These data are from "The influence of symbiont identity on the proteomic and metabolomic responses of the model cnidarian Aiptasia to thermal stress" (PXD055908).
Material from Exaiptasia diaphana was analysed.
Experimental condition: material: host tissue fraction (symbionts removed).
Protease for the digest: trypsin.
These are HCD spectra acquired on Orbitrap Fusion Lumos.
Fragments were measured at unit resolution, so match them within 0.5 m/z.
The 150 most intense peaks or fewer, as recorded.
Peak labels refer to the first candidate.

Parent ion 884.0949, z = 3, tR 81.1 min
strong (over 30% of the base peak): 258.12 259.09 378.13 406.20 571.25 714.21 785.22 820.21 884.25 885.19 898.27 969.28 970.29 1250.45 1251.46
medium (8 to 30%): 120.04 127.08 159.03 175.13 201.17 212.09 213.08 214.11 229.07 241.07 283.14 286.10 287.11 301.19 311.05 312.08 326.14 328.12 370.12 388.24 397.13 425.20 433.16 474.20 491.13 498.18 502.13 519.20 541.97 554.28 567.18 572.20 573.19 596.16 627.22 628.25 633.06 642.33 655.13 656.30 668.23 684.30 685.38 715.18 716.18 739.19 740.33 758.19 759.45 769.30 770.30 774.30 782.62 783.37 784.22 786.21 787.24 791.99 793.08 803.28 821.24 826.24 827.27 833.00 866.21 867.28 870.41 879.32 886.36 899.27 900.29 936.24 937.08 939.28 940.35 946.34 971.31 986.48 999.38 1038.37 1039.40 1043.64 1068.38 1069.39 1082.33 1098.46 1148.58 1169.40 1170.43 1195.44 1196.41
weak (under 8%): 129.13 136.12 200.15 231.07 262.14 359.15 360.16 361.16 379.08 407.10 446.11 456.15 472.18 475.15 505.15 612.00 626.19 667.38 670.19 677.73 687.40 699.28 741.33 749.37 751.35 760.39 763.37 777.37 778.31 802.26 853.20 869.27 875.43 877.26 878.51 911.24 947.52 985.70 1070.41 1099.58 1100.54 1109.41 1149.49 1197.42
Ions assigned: 175.13 [y1]; 498.18 [y3]; 627.22 [y4]; 714.21 [y5]; 785.22 [y6]; 898.27 [y7]; 969.28 [y8]; 1068.38 [y9]; 1169.40 [y10]; 1109.41 [y19++]; 286.10 [b2]; 433.16 [b3]; 596.16 [b4]; 1082.33 [b8]; 1195.44 [b9]; 791.99 [b13++]; 803.28 [b6-H2O]; 258.12 [a2]; 120.04 [F immonium]; 136.12 [Y immonium]; 715.18 [y5 iso1]; 786.21 [y6 iso1]; 899.27 [y7 iso1]; 970.29 [y8 iso1]; 1069.39 [y9 iso1]; 1170.43 [y10 iso1]
Sequences that fit: {"(cam)-DIM(ox)YKPNFISAQTVALASEYC(cam)R": "55%", "D(cam)IM(ox)YKPNFISAQTVALASEYC(cam)R": "15%", "something else": "30%"}
Positional isomers that this scan does not fully resolve.